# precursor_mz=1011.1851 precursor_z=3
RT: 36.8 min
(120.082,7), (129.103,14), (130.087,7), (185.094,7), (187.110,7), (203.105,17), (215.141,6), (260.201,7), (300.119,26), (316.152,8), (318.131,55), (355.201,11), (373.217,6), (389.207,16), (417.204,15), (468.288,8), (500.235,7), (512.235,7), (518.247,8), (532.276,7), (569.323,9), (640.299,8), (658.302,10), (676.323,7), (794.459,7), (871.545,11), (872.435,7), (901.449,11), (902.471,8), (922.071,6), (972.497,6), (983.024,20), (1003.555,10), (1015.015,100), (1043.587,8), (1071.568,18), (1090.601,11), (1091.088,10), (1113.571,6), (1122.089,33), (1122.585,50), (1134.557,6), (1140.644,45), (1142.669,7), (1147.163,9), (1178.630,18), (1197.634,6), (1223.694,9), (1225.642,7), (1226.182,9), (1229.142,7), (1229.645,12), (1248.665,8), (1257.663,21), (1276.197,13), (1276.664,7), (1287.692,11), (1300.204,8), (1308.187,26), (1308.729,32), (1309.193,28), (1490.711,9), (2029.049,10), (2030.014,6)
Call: TTDVTGTITLPEGVEMVM[+15.9949]PGDNVRLEIK
Confidence: probable, 90%
Competing matches: TTDVTGTITLPEGVEM[+15.9949]VMPGDNVRLEIK [outside chance, 10%]
Molecular formula: C129H219N33O46S2
Bonds covered: 15 of 27
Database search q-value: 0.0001
From protein: Elongation factor Tu (tuf, A0A1M6M036)
Protein positions: 341-368
Observed mass: 3030.533 Da
Order taken from the database: P11-E12, G13-V17, G20-D21, N22-E26, I27-K28
Fragment matches for the first candidate: 129.10 = y1-H2O, 130.09 = y1-NH3, 185.09 = b2-H2O, 203.11 = b2, 215.14 = TI internal, 260.20 = y2, 300.12 = b3-H2O, 316.15 = TDV internal, 318.13 = b3, 389.21 = a4, 417.20 = b4, 500.24 = b5-H2O, 518.25 = b5, 658.30 = b7-H2O, 676.32 = b7, 871.55 = y7, 872.44 = b9-H2O, 983.02 = y18-CH4SO++, 1003.56 = b10, 1015.02 = y18++, 1043.59 = y9, 1071.57 = y19++, 1113.57 = y20-NH3++, 1122.09 = y20++, 1122.59 = y20++ iso1, 1140.64 = y10, 1178.63 = y21++, 1223.69 = y11-CH4SO, 1229.14 = y22++, 1229.65 = b12, 1248.67 = y23-H2O++, 1257.66 = y23++, 1287.69 = y11, 1308.19 = y24++, 2029.05 = y18

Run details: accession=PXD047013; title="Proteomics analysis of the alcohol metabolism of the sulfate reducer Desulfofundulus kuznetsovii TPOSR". Sample from Desulfofundulus sp. TPOSR. Sample details: strain: TPOSR (DSM 110707); genome: GCF_011393055.1; material: cells; treatment: lactate (20 mM) as electron donor; time: mid-exponential phase. Peptides were produced with trypsin as the protease. Run on Orbitrap Exploris 480, fragmented with HCD.